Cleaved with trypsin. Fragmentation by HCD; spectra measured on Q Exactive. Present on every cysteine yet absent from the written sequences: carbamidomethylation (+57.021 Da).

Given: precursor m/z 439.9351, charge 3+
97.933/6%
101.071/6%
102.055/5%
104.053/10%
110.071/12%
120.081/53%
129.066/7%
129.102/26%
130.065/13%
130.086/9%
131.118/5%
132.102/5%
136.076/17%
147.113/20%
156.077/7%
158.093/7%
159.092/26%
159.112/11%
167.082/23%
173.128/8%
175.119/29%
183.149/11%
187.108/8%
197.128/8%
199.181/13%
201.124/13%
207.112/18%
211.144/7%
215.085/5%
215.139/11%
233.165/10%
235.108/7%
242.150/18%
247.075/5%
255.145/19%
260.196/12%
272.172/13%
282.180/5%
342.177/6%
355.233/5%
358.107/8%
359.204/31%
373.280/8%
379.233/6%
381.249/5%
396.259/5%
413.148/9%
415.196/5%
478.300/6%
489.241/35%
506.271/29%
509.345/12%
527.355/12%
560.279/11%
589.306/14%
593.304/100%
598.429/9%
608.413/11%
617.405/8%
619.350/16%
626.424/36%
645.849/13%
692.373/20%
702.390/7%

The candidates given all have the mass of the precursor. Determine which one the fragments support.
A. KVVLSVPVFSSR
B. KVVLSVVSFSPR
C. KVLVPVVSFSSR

Answer: B (KVVLSVVSFSPR).

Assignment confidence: 99%
Fragment matches:
120.08  immonium F
158.09  y1-NH3
159.11  internal SV-CO
173.13  internal LS-CO
175.12  y1
187.11  internal SV
201.12  internal LS
207.11  internal SF-CO
211.14  b2-NH3
235.11  internal SF
255.15  y2-NH3
272.17  y2
342.18  y3-NH3
359.20  y3
489.24  y4-NH3
506.27  y4
509.35  b5-H2O
527.36  b5
593.30  y5
598.43  a6
608.41  b6-H2O
626.42  b6
692.37  y6